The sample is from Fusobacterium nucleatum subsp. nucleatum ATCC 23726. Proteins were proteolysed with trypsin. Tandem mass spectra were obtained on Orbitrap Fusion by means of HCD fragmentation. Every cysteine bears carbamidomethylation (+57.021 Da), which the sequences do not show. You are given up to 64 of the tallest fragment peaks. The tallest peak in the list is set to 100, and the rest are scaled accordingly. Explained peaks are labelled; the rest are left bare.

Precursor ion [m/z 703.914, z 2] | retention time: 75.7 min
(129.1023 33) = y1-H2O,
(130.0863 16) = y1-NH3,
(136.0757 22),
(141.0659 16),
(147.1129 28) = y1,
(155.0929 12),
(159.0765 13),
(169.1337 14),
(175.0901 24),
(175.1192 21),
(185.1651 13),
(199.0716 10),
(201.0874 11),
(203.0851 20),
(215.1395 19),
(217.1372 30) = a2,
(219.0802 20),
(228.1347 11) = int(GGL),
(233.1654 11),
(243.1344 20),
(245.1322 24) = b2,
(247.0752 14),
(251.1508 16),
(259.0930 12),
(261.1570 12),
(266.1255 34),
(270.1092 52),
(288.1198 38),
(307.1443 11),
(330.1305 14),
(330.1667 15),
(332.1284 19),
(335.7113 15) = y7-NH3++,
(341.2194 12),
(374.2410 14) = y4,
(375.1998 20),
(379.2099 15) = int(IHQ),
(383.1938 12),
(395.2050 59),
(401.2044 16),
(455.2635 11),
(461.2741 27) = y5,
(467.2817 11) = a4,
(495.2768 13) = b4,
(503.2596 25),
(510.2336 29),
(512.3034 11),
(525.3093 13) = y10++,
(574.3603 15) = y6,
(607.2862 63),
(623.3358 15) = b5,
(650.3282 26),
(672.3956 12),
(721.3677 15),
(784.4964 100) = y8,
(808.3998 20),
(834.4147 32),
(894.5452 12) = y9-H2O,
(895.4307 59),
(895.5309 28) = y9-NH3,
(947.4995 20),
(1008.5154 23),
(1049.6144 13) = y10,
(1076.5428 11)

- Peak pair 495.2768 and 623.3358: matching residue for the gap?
  For a gap of 128.0590, the match is glutamine (Q), with residue mass 128.0586.

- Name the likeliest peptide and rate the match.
  IMIHQPLISGGLK (prob. 0.99)
Apparently also in the isolation window: ASELLSSAFGANNK (2+), giving b2 159.0765, y2 261.1570, b3 288.1198, y3 375.1998, b4 401.2044, y5 503.2596, y6 650.3282, y7 721.3677, y8 808.3998, y9 895.4307, y10 1008.5154